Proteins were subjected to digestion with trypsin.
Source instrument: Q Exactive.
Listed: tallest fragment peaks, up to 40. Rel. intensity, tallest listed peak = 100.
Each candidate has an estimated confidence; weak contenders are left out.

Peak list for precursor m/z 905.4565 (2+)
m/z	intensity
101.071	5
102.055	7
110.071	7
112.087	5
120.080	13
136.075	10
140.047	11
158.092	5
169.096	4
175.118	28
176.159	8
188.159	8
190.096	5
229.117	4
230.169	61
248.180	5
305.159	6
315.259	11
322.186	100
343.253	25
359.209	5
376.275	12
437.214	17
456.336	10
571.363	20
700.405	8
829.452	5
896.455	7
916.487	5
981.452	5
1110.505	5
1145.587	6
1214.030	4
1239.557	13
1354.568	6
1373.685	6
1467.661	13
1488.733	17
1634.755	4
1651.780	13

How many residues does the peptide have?
13 amino acid residues.

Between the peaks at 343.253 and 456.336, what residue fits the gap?
A gap of 113.083 fits leucine or isoleucine (L/I), residue mass 113.084.

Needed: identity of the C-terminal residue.
Arginine, symbol R.

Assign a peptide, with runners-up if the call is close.
(+229.16)-LLDEQ(+0.98)STQIDDFR (99%)

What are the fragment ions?
- imm(Q), 101.07
- imm(E), 102.06
- imm(R-NH3), 112.09
- imm(F), 120.08
- y1-NH3, 158.09
- y1, 175.12
- internal LD, 229.12
- tag ion, 230.17
- y2-NH3, 305.16
- a1, 315.26
- y2, 322.19
- b1, 343.25
- y3, 437.21
- b2, 456.34
- b3, 571.36
- b4, 700.41
- b5, 829.45
- prec-H2O++, 896.46
- b6, 916.49
- y8, 981.45
- y9, 1110.51
- b8, 1145.59
- y10, 1239.56
- y11, 1354.57
- b10, 1373.69
- y12, 1467.66
- b11, 1488.73

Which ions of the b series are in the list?
b1, b2, b3, b4, b5, b6, b8, b10 and b11.

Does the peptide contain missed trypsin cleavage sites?
The peptide contains none.

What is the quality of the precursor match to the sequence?
Since the calculated m/z is 905.4570, the error works out to -0.6 ppm.